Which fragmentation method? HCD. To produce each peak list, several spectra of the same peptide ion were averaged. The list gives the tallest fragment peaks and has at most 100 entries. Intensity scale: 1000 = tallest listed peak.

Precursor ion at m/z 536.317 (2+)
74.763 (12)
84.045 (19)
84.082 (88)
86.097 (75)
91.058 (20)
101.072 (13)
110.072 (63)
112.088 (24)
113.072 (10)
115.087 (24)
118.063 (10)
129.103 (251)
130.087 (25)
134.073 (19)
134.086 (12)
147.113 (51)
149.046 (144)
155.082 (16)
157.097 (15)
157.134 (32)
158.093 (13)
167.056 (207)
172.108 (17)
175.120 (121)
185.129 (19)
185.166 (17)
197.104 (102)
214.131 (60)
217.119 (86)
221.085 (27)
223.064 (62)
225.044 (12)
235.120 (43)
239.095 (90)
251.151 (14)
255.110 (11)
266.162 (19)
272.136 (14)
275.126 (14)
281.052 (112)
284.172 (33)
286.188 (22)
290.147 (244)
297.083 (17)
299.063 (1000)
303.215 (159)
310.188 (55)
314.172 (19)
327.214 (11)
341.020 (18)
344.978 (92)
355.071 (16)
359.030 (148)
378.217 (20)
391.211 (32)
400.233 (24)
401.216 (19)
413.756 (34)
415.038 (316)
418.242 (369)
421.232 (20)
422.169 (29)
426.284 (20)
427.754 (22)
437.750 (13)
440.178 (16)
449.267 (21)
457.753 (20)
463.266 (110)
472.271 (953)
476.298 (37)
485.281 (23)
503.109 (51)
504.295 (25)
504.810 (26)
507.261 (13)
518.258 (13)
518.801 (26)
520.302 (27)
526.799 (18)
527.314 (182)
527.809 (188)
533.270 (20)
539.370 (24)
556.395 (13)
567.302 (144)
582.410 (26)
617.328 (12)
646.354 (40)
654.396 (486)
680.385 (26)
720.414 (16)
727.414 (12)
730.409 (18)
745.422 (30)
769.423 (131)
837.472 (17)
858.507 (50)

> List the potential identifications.
GRLVLDDRK - 99%

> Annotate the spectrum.
- y1, 147.113
- y2, 303.215
- y3, 418.242
- y4, 533.270
- y5, 646.354
- y6, 745.422
- y7, 858.507
- b2, 214.131
- b3, 327.214
- b4, 426.284
- b5, 539.370
- b6, 654.396
- b7, 769.423
- b8²⁺, 463.266
- y1-H2O, 129.103
- y1-NH3, 130.087
- y2-NH3, 286.188
- y3-H2O, 400.233
- y3-NH3, 401.216
- y6-H2O, 727.414
- b2-NH3, 197.104
- b3-NH3, 310.188
- p-H2O²⁺, 527.314
- p-NH3²⁺, 527.809
- immonium K-NH3, 84.082
- immonium L/I, 86.097
- immonium R-NH3, 112.088

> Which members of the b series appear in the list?
b2, b3, b4, b5, b6, b7 and b8.

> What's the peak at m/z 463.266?
m/z 463.266 corresponds to b8²⁺, i.e. the first 8 residues (GRLVLDDR), charge 2+.

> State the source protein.
Uncharacterized protein YncE (yncE, P76116), residues 125 to 133.